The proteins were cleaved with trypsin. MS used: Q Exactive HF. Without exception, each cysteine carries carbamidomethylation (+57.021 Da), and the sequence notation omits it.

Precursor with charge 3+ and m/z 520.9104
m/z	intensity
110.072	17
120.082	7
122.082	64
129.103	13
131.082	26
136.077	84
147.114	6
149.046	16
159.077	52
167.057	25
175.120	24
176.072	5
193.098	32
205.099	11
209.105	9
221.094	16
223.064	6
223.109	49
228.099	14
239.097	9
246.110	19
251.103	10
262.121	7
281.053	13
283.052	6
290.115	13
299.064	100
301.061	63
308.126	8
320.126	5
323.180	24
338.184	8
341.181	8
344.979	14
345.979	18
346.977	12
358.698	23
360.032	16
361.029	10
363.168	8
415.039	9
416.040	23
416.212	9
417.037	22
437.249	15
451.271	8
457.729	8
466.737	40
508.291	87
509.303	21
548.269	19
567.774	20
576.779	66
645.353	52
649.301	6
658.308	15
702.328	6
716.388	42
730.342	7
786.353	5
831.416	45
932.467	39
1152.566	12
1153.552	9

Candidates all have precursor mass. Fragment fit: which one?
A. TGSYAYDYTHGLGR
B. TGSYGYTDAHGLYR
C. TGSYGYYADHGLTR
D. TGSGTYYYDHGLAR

Option B. Matched b and y ion counts: 7 for A, 18 for B, 10 for C and 7 for D.

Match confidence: 99%
Peak annotations:
y1 175.12
y2 338.18
y3 451.27
y4 508.29
y5 645.35
y5^2+ 323.18
y6 716.39
y6^2+ 358.70
y7 831.42
y7^2+ 416.21
y8 932.47
y8^2+ 466.74
y9^2+ 548.27
y10^2+ 576.78
y11^2+ 658.31
y13^2+ 730.34
b2 159.08
b3 246.11
y8-H2O^2+ 457.73
y10-H2O^2+ 567.77
y11-H2O^2+ 649.30
b3-H2O 228.10
a2 131.08
internal YG-CO 193.10
internal AH 209.11
internal YG 221.09
internal SY-CO 223.11
internal SY 251.10
internal GSY-H2O 290.12
internal GSY 308.13
immonium H 110.07
immonium Y 136.08